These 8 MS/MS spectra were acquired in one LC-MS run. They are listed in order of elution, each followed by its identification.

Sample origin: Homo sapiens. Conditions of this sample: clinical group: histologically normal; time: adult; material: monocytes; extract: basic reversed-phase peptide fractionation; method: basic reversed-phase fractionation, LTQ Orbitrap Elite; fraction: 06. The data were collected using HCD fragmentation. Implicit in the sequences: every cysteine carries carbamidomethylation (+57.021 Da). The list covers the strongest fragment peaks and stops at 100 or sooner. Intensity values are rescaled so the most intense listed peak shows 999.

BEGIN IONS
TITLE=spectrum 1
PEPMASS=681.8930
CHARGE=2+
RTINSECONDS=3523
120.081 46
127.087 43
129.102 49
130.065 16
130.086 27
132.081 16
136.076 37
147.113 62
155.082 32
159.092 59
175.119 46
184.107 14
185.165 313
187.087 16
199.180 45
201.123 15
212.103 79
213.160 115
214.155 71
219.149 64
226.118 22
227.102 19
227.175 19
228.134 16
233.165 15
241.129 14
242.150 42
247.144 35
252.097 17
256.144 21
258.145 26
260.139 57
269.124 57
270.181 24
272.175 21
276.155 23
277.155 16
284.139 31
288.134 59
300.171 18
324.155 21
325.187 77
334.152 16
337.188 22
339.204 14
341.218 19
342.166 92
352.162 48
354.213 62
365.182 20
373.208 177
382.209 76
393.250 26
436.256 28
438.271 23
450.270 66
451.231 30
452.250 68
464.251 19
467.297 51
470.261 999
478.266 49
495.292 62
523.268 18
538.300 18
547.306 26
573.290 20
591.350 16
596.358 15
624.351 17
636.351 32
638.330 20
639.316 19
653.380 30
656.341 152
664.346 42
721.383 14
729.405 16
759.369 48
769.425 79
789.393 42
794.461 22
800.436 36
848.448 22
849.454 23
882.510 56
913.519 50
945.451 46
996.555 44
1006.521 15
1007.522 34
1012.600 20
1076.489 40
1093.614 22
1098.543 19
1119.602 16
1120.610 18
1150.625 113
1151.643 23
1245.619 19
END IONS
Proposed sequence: VLGPNLLWPPEK (99%)
Share of listed intensity explained: 63%
Backbone bonds with an ion: 10 of 11
Matched peaks: [(127.09, "internal GP-CO"), (129.10, "y_1-H2O"), (130.09, "y_1-NH3"), (147.11, "y_1"), (155.08, "internal GP"), (159.09, "W immonium"), (184.11, "internal PN-CO"), (185.17, "a_2"), (199.18, "internal LL-CO"), (212.10, "internal PN"), (213.16, "b_2"), (227.10, "internal PE"), (227.18, "internal LL"), (228.13, "internal NL"), (256.14, "internal WP-CO"), (258.15, "y_2-H2O"), (269.12, "internal GPN"), (270.18, "b_3"), (272.18, "internal LW-CO"), (276.16, "y_2"), (284.14, "internal WP"), (300.17, "internal LW"), (324.16, "internal PPE"), (325.19, "internal PNL"), (341.22, "internal NLL"), (373.21, "y_3"), (382.21, "internal LGPN"), (438.27, "internal PNLL"), (452.25, "y_4-H2O"), (464.25, "b_5-NH3"), (470.26, "y_4"), (538.30, "y_9-H2O^2"), (547.31, "y_9^2"), (624.35, "internal PNLLW"), (638.33, "y_5-H2O"), (639.32, "y_5-NH3"), (656.34, "y_5"), (769.43, "y_6"), (882.51, "y_7"), (996.56, "y_8"), (1093.61, "y_9"), (1150.63, "y_10")]

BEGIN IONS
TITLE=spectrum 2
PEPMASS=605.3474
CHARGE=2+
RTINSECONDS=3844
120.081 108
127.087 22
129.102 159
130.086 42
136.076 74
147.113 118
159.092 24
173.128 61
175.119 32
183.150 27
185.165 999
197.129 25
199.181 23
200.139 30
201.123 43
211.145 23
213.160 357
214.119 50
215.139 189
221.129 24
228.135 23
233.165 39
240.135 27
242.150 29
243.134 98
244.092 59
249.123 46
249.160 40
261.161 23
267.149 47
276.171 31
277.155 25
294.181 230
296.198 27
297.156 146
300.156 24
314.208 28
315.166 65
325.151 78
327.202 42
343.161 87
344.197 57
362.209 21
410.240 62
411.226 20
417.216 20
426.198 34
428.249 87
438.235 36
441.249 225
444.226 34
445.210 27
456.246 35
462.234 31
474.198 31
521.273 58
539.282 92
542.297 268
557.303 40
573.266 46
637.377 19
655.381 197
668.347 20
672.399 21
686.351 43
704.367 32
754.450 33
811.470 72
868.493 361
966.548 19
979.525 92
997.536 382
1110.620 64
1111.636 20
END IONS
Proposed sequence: VLEGGVLTFFK (99%)
Share of listed intensity explained: 75%
Backbone bonds with an ion: 10 of 10
From protein: Rho GTPase-activating protein 27 (ARHGAP27, Q6ZUM4)
Matched peaks: [(120.08, "F immonium"), (129.10, "y_1-H2O"), (130.09, "y_1-NH3"), (147.11, "y_1"), (185.17, "a_2"), (197.13, "internal LT-H2O"), (213.16, "b_2"), (214.12, "internal GGV"), (215.14, "internal LT"), (221.13, "internal TF-CO"), (243.13, "internal LE"), (244.09, "internal EGG"), (249.12, "internal TF"), (276.17, "y_2-H2O"), (277.16, "y_2-NH3"), (294.18, "y_2"), (300.16, "internal LEG"), (314.21, "a_3"), (327.20, "internal GGVL"), (343.16, "internal EGGV"), (344.20, "internal LTF-H2O"), (362.21, "internal LTF"), (428.25, "a_5"), (438.24, "b_5-H2O"), (441.25, "y_3"), (456.25, "b_5"), (542.30, "y_4"), (637.38, "y_5-H2O"), (655.38, "y_5"), (754.45, "y_6"), (811.47, "y_7"), (868.49, "y_8"), (979.53, "y_9-H2O"), (997.54, "y_9"), (1110.62, "y_10")]

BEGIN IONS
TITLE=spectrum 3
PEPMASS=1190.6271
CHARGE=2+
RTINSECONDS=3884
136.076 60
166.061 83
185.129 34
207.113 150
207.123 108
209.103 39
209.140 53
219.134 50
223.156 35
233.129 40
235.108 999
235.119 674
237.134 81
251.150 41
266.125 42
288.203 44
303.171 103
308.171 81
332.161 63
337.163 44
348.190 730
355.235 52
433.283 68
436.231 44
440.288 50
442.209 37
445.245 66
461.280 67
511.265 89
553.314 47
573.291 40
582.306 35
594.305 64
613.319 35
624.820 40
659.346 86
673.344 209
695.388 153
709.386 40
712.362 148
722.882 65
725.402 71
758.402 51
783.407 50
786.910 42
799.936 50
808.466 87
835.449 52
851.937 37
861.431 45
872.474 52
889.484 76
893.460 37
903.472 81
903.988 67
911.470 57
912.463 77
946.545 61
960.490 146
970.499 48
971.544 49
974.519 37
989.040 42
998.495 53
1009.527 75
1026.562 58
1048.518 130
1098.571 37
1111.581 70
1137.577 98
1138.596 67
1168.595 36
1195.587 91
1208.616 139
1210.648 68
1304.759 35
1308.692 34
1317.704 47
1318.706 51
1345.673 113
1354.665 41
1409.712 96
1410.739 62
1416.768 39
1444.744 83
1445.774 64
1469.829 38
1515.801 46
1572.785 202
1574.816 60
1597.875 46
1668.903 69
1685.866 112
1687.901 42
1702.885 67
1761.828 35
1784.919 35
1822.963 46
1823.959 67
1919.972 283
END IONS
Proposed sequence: YALLPHLYTLFHQAHVAGETV (99%)
Share of listed intensity explained: 60%
Backbone bonds with an ion: 14 of 20
From protein: Lysosomal alpha-glucosidase (GAA, P10253)
Matched peaks: [(136.08, "Y immonium"), (185.13, "internal AL"), (207.11, "a_2"), (207.12, "internal PH-CO"), (209.10, "internal AH"), (209.14, "internal HV-CO"), (219.13, "y_2"), (223.16, "internal HL-CO"), (235.11, "b_2"), (235.12, "internal PH"), (237.13, "internal HV"), (251.15, "internal HL"), (266.13, "internal HQ"), (308.17, "internal AHV"), (337.16, "internal HQA"), (348.19, "b_3"), (433.28, "a_4"), (436.23, "internal QAHV"), (461.28, "b_4"), (511.27, "internal PHLY"), (695.39, "b_6"), (712.36, "y_7"), (725.40, "internal PHLYTL"), (783.41, "y_8"), (808.47, "b_7"), (893.46, "y_9-H2O"), (903.47, "b_15^2"), (911.47, "y_9"), (960.49, "y_17^2"), (971.54, "b_8"), (1048.52, "y_10"), (1195.59, "y_11"), (1308.69, "y_12"), (1409.71, "y_13"), (1572.79, "y_14"), (1597.88, "b_13"), (1668.90, "b_14"), (1685.87, "y_15"), (1919.97, "y_17")]

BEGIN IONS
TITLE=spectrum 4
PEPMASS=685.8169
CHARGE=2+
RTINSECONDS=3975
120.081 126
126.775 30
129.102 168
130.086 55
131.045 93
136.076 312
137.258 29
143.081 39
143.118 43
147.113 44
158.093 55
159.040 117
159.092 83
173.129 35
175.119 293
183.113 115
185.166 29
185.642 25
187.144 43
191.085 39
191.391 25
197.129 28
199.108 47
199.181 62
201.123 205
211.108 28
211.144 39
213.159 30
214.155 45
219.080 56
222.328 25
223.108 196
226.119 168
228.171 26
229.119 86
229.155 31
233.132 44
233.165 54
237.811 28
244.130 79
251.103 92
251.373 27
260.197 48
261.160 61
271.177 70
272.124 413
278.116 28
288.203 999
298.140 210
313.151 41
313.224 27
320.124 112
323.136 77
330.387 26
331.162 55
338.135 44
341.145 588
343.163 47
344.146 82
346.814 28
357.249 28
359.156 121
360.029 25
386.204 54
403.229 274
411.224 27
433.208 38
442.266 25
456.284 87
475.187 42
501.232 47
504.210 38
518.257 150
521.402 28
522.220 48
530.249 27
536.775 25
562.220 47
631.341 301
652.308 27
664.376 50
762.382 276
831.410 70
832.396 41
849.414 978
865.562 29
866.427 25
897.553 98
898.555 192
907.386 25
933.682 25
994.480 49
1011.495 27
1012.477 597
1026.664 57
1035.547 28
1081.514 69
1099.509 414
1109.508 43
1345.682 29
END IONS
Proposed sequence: (+43.01)-DLSYSMLDDLR (99%)
Share of listed intensity explained: 70%
Backbone bonds with an ion: 10 of 10
From protein: Integrin beta-2 (ITGB2, P05107)
Matched peaks: [(131.05, "a_1"), (136.08, "Y immonium"), (158.09, "y_1-NH3"), (159.04, "b_1"), (173.13, "internal LS-CO"), (175.12, "y_1"), (183.11, "internal LS-H2O"), (191.09, "internal SM-CO"), (201.12, "internal LS"), (219.08, "internal SM"), (223.11, "internal SY-CO"), (229.12, "internal LD"), (244.13, "a_2"), (251.10, "internal SY"), (271.18, "y_2-NH3"), (272.12, "b_2"), (288.20, "y_2"), (320.12, "internal SYS-H2O"), (331.16, "a_3"), (338.14, "internal SYS"), (341.15, "b_3-H2O"), (344.15, "internal LDD"), (359.16, "b_3"), (386.20, "y_3-NH3"), (403.23, "y_3"), (475.19, "internal MLDD"), (501.23, "y_4-NH3"), (504.21, "b_4-H2O"), (518.26, "y_4"), (522.22, "b_4"), (631.34, "y_5"), (762.38, "y_6"), (831.41, "y_7-H2O"), (849.41, "y_7"), (1012.48, "y_8"), (1099.51, "y_9")]

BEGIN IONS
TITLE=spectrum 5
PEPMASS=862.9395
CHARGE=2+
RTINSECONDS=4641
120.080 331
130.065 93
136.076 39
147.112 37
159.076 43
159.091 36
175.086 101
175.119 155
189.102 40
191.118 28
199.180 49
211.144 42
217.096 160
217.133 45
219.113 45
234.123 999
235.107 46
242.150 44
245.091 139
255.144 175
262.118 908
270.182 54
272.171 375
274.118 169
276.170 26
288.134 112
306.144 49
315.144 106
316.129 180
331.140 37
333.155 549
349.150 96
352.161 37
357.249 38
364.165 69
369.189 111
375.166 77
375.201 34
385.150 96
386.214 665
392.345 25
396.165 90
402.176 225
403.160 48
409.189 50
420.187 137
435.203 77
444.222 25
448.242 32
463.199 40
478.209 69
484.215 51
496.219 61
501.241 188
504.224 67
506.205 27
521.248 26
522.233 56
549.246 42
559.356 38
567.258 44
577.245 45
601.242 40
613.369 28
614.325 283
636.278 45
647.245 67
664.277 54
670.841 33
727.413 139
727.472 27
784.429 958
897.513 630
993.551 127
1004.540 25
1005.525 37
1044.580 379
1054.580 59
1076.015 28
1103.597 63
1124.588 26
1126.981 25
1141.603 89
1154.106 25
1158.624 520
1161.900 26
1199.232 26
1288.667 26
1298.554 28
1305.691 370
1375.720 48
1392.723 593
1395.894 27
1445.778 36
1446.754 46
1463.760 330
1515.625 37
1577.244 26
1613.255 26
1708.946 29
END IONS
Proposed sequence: NFASFNFLGLLDNPR (99%)
Share of listed intensity explained: 80%
Backbone bonds with an ion: 13 of 14
From protein: Serine palmitoyltransferase 1 (SPTLC1, O15269)
Matched peaks: [(120.08, "F immonium"), (159.08, "internal AS"), (175.12, "y_1"), (191.12, "internal FA-CO"), (217.10, "internal SF-H2O"), (219.11, "internal FA"), (234.12, "a_2"), (235.11, "internal SF"), (245.09, "b_2-NH3"), (255.14, "y_2-NH3"), (262.12, "b_2"), (272.17, "y_2"), (288.13, "internal FAS-H2O"), (306.14, "internal FAS"), (315.14, "b_3-H2O"), (316.13, "b_3-NH3"), (331.14, "internal SFN-H2O"), (333.16, "b_3"), (349.15, "internal SFN"), (369.19, "y_3-NH3"), (375.20, "internal NFL"), (386.21, "y_3"), (402.18, "b_4-H2O"), (403.16, "b_4-NH3"), (409.19, "internal FNF"), (420.19, "b_4"), (484.22, "y_4-NH3"), (496.22, "internal SFNF"), (501.24, "y_4"), (549.25, "b_5-H2O"), (567.26, "b_5"), (614.33, "y_5"), (664.28, "b_6-NH3"), (727.41, "y_6"), (784.43, "y_7"), (897.51, "y_8"), (1044.58, "y_9"), (1141.60, "y_10-NH3"), (1158.62, "y_10"), (1288.67, "y_11-NH3"), (1305.69, "y_11"), (1392.72, "y_12"), (1463.76, "y_13")]

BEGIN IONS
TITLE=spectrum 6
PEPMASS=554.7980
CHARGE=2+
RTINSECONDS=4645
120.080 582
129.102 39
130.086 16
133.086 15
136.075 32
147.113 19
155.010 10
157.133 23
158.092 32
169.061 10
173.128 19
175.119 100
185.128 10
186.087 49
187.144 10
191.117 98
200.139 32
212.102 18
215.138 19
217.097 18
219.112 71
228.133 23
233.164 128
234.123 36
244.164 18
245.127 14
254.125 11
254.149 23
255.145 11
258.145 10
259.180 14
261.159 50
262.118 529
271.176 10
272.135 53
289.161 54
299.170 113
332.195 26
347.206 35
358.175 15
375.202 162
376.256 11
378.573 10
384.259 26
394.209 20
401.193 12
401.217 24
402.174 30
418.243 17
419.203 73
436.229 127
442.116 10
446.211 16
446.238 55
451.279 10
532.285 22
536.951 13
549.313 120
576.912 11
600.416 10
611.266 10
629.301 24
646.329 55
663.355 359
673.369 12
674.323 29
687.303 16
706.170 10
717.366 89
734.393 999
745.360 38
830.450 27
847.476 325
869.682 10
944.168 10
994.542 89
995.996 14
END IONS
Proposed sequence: (+43.01)-AFIANLFNR (99%)
Share of listed intensity explained: 83%
Backbone bonds with an ion: 8 of 8
From protein: Plastin-2 (LCP1, P13796)
Matched peaks: [(120.08, "F immonium"), (157.13, "internal IA-CO"), (158.09, "y_1-NH3"), (175.12, "y_1"), (185.13, "internal IA"), (186.09, "internal AN"), (200.14, "internal NL-CO"), (228.13, "internal NL"), (233.16, "internal FI-CO"), (234.12, "a_2"), (261.16, "internal FI"), (262.12, "b_2"), (272.14, "y_2-NH3"), (289.16, "y_2"), (299.17, "internal IAN"), (332.20, "internal FIA"), (347.21, "a_3"), (375.20, "b_3"), (418.24, "a_4"), (419.20, "y_3-NH3"), (436.23, "y_3"), (446.24, "b_4"), (532.29, "y_4-NH3"), (549.31, "y_4"), (646.33, "y_5-NH3"), (663.36, "y_5"), (673.37, "b_6"), (717.37, "y_6-NH3"), (734.39, "y_6"), (830.45, "y_7-NH3"), (847.48, "y_7"), (994.54, "y_8")]

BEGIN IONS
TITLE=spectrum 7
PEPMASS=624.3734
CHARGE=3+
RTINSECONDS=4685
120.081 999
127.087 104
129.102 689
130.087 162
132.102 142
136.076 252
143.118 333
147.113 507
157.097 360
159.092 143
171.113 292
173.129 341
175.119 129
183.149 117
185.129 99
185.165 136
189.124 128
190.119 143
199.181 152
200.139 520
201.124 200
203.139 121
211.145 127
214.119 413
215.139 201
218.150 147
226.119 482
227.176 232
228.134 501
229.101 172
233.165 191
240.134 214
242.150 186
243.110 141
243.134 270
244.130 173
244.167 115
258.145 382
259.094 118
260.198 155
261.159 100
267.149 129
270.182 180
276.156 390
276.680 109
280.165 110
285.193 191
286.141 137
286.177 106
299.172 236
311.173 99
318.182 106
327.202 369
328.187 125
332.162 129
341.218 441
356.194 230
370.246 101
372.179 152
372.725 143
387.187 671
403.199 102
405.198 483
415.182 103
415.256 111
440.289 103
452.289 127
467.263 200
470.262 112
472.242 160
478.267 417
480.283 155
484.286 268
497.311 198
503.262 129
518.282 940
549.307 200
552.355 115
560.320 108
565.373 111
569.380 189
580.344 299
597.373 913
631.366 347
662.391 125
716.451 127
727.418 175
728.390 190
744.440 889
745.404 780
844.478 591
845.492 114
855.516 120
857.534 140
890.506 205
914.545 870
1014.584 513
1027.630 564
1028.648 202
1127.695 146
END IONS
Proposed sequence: KLQNIFLGLVNIIEEK (99%)
Share of listed intensity explained: 67%
Backbone bonds with an ion: 13 of 15
From protein: U2 snRNP-associated SURP motif-containing protein (U2SURP, O15042)
Matched peaks: [(120.08, "F immonium"), (129.10, "y_1-H2O"), (130.09, "y_1-NH3"), (143.12, "internal LG-CO"), (147.11, "y_1"), (171.11, "internal LG"), (199.18, "internal II-CO"), (200.14, "internal NI-CO"), (214.12, "internal VN"), (215.14, "internal IE-CO"), (227.18, "internal II"), (228.13, "internal NI"), (233.17, "internal IF-CO"), (242.15, "internal LQ"), (243.11, "internal QN"), (243.13, "internal IE"), (258.15, "y_2-H2O"), (259.09, "internal EE"), (261.16, "internal IF"), (270.18, "internal GLV"), (276.16, "y_2"), (318.18, "internal FLG"), (327.20, "internal LVN"), (341.22, "internal NII"), (356.19, "internal LQN"), (370.25, "b_3"), (372.18, "internal IEE"), (372.73, "b_6^2"), (387.19, "y_3-H2O"), (405.20, "y_3"), (440.29, "internal LVNI"), (467.26, "b_4-NH3"), (470.26, "internal NIIE"), (484.29, "b_4"), (503.26, "internal QNIF"), (518.28, "y_4"), (569.38, "a_5"), (580.34, "b_5-NH3"), (597.37, "b_5"), (631.37, "y_5"), (727.42, "b_6-NH3"), (744.44, "b_6"), (745.40, "y_6"), (844.48, "y_7"), (914.55, "b_8"), (1014.58, "y_9"), (1027.63, "b_9")]

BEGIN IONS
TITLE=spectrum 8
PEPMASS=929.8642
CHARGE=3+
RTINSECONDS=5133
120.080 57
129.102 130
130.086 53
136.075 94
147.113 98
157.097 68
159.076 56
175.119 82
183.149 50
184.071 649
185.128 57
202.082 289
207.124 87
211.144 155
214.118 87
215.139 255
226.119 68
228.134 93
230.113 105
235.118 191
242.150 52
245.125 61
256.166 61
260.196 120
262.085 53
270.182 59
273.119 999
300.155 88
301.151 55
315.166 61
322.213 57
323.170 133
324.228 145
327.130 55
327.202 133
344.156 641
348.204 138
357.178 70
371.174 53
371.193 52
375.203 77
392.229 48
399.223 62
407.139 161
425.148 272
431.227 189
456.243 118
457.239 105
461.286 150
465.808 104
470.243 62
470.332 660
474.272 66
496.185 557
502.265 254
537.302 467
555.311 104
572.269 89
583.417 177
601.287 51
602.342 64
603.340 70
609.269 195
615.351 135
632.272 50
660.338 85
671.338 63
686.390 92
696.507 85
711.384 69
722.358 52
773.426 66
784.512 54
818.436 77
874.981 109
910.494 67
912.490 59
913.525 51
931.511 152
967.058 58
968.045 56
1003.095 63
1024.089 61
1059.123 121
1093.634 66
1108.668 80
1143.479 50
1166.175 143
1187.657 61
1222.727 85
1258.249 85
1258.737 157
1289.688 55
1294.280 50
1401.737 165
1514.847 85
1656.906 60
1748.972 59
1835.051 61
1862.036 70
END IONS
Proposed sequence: (+43.01)-SAAALDVLANVYRDELLPHILPLLK (99%)
Share of listed intensity explained: 46%
Backbone bonds with an ion: 13 of 24
From protein: Transportin-1 (TNPO1, Q92973)
Matched peaks: [(129.10, "y_1-H2O"), (130.09, "y_1-NH3"), (136.08, "Y immonium"), (147.11, "y_1"), (184.07, "b_2-H2O"), (202.08, "b_2"), (214.12, "internal AAA"), (245.13, "a_3"), (256.17, "internal AAL"), (260.20, "y_2"), (273.12, "b_3"), (300.16, "internal ALD"), (324.23, "internal LLP"), (327.20, "internal AAAL"), (344.16, "b_4"), (348.20, "internal LPH"), (371.19, "internal AALD"), (399.22, "internal ALDV"), (457.24, "b_5"), (461.29, "internal LLPH"), (465.81, "y_8^2"), (470.33, "y_4"), (572.27, "b_6"), (583.42, "y_5"), (671.34, "b_7"), (696.51, "y_6"), (967.06, "y_16^2"), (1059.12, "y_18^2"), (1108.67, "y_19^2"), (1166.18, "y_20^2"), (1222.73, "y_21^2"), (1258.25, "y_22^2")]